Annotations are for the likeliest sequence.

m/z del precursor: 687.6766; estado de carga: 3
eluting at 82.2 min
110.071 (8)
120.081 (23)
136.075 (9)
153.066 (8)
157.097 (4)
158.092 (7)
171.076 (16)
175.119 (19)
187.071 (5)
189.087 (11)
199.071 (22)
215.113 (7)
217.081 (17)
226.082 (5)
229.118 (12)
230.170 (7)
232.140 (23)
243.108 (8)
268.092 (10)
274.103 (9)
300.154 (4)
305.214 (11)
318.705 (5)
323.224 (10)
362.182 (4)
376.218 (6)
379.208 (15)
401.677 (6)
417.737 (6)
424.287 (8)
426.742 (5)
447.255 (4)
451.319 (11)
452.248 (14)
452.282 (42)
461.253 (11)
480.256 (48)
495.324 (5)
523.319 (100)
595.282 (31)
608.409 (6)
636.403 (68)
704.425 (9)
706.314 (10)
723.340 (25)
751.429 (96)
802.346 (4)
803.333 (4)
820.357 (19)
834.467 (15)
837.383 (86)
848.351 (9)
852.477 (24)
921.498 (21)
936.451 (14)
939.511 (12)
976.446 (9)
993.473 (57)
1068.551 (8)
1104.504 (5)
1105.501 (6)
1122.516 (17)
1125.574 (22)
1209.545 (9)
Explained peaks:
| m/z | ion |
|---|---|
| 175.119 | y1 +R |
| 232.140 | y2 +G |
| 379.208 | y3 +F |
| 480.256 | y4 +T |
| 595.282 | y5 +D |
| 723.340 | y6 +Q |
| 837.383 | y7 +N |
| 936.451 | y8 +V |
| 993.473 | y9 +G |
| 1122.516 | y10 +E |
| 1209.545 | y11 +S |
| 452.282 | b1 +(tmtpro)-F |
| 523.319 | b2 +A |
| 636.403 | b3 +L |
| 751.429 | b4 +D |
| 852.477 | b5 +T |
| 939.511 | b6 +S |
| 1068.551 | b7 +E |
| 1125.574 | b8 +G |
| 158.092 | y1-17 |
| 215.113 | y2-17 |
| 362.182 | y3-17 |
| 706.314 | y6-17 |
| 820.357 | y7-17 |
| 976.446 | y9-17 |
| 1104.504 | y10-18 |
| 834.467 | b5-18 |
| 921.498 | b6-18 |
| 424.287 | a1 |
| 495.324 | a2 |
| 608.409 | a3 |
| 157.097 | internal GV |
| 171.076 | internal TS-18 |
| 187.071 | internal EG |
| 189.087 | internal TS |
| 199.071 | internal DT-18 |
| 217.081 | internal DT |
| 229.118 | internal LD |
| 243.108 | internal NQ |
| 274.103 | internal SEG |
| 300.154 | internal ALD |
| 120.081 | Imm-F |
| 305.214 | tag ion |
| 1105.501 | y10-18 iso1 |
Sequence: (tmtpro)-FALDTSEGVNQDTFGR 99%
Modifications: a TMTpro tag on the N-terminus; Chemical formula: C83[13C]7H138N22[15N]2O31; Calculated monoisotopic mass: 2060.0135 Da; Cleavages seen: 15 of 15; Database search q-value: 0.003; Protein: Collagen alpha-3(VI) chain (COL6A3, P12111); Residues: 2405-2420; Organism: Homo sapiens; Measured neutral mass: 2060.008 Da; Residues the ladder does not order: none

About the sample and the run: Species: Homo sapiens. Enzyme: trypsin. Tandem mass spectra were obtained on Orbitrap Exploris 480 by means of HCD fragmentation.